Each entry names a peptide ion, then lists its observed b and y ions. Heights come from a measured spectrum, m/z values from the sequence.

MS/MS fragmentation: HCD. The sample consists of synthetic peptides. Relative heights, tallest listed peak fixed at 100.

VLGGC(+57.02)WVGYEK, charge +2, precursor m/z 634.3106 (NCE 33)
147.113 22 y1
213.160 71 b2
270.181 11 b3
276.155 20 y2
298.158 1 y5^2
327.203 2 b4
439.219 19 y3
471.213 4 y7^2
487.233 2 b5
496.240 100 y4
595.309 42 y5
673.313 2 b6
781.388 20 y6
941.419 6 y7
998.440 8 y8
1055.462 55 y9
1168.546 2 y10

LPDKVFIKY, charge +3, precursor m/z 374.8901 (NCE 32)
182.081 45 y1
211.144 4 b2
310.176 100 y2
326.171 3 b3
399.250 5 y6^2
423.260 21 y3
454.266 8 b4
456.763 8 y7^2
505.289 19 y8^2
553.334 5 b5
570.329 26 y4
669.397 15 y5
700.403 40 b6
797.492 13 y6
912.519 16 y7

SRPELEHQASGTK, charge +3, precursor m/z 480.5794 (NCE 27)
147.113 46 y1
244.140 11 b2
305.182 12 y3
364.688 59 y7^2
392.214 18 y4
425.214 79 b7^2
429.209 11 y8^2
463.251 56 y5
470.236 34 b4
485.751 14 y9^2
489.244 62 b8^2
524.762 25 b9^2
583.320 34 b5
591.310 52 y6
596.789 17 b11^2
598.799 27 y11^2
647.313 39 b12^2
712.362 100 b6
728.369 23 y7
849.421 29 b7

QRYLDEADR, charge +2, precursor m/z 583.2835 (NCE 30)
175.119 100 y1
285.167 14 b2
290.146 4 y2
361.183 27 y3
448.230 1 b3
490.226 100 y4
519.254 5 y8^2
561.314 8 b4
605.253 24 y5
676.341 92 b5
718.337 15 y6
805.384 24 b6
876.421 10 b7
881.400 40 y7
991.448 70 b8

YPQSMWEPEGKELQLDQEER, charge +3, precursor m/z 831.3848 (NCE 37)
175.119 40 y1
261.123 21 b2
304.162 48 y2
389.182 15 b3
433.204 10 y3
476.214 13 b4
561.263 100 y4
607.254 9 b5
644.331 4 y10^2
672.841 20 y11^2
676.290 63 y5
737.363 8 y12^2
785.889 77 y13^2
789.374 82 y6
793.334 9 b6
850.410 4 y14^2
917.432 80 y7
922.376 16 b7
943.450 8 y15^2
1008.970 7 y16^2
1030.516 88 y8
1052.486 12 y17^2
1159.559 73 y9
1287.654 11 y10
1344.675 27 y11
1473.718 10 y12
1570.771 61 y13
1699.813 5 y14

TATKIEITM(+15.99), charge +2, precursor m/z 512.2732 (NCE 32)
166.053 100 y1
173.092 30 b2
267.101 66 y2
274.140 4 b3
380.185 4 y3
402.235 5 b4
429.750 1 b8^2
509.228 3 y4
515.319 13 b5
622.312 3 y5
644.361 24 b6
750.407 7 y6
757.445 13 b7
851.454 29 y7
858.493 5 b8
922.491 4 y8

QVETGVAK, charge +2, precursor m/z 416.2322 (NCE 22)
147.113 15 y1
218.150 50 y2
228.134 17 b2
374.240 64 y4
475.287 55 y5
604.330 100 y6
703.398 12 y7

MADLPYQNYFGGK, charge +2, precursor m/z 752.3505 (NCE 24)
147.113 1 y1
203.085 7 b2
204.134 1 y2
261.156 4 y3
318.112 55 b3
408.224 3 y4
431.196 14 b4
528.249 2 b5
537.256 21 y9^2
571.287 2 y5
593.798 7 y10^2
651.312 1 y11^2
685.330 5 y6
686.830 1 y12^2
813.389 4 y7
819.371 1 b7
976.452 7 y8
1073.505 100 y9
1096.477 1 b9
1186.589 5 y10
1301.616 7 y11
1372.653 1 y12

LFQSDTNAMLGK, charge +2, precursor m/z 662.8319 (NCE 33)
147.113 12 y1
204.134 52 y2
261.160 37 b2
317.218 37 y3
389.218 11 b3
448.259 29 y4
476.250 3 b4
519.296 18 y5
532.756 3 y10^2
606.290 4 y11^2
633.339 15 y6
734.387 23 y7
849.413 29 y8
877.405 4 b8
936.445 100 y9
1064.504 46 y10
1121.530 2 b10
1211.573 6 y11

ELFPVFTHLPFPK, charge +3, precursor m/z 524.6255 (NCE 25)
147.113 1 y1
243.134 9 b2
244.166 7 y2
244.647 1 y4^2
301.189 1 y5^2
369.719 1 y6^2
390.202 1 b3
391.234 1 y3
420.242 2 y7^2
488.287 8 y4
493.777 9 y8^2
543.311 8 y9^2
591.837 100 y10^2
601.371 3 y5
665.371 31 y11^2
721.913 1 y12^2
738.430 2 y6
839.477 3 y7
986.546 6 y8
1085.614 1 y9

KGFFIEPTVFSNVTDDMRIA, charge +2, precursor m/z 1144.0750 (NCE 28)
333.192 12 b3
359.240 3 y3
480.261 21 b4
490.281 66 y4
593.345 47 b5
605.308 25 y5
720.334 5 y6
722.387 100 b6
783.385 9 y14^2
819.440 3 b7
821.382 10 y7
920.488 10 b8
977.983 4 y17^2
1019.556 18 b9
1034.494 7 y9
1043.009 12 b18^2
1080.027 6 y19^2
1099.551 20 b19^2
1121.526 17 y10
1166.625 11 b10
1268.594 15 y11
1367.662 4 y12
1367.699 4 b12
1565.763 19 y14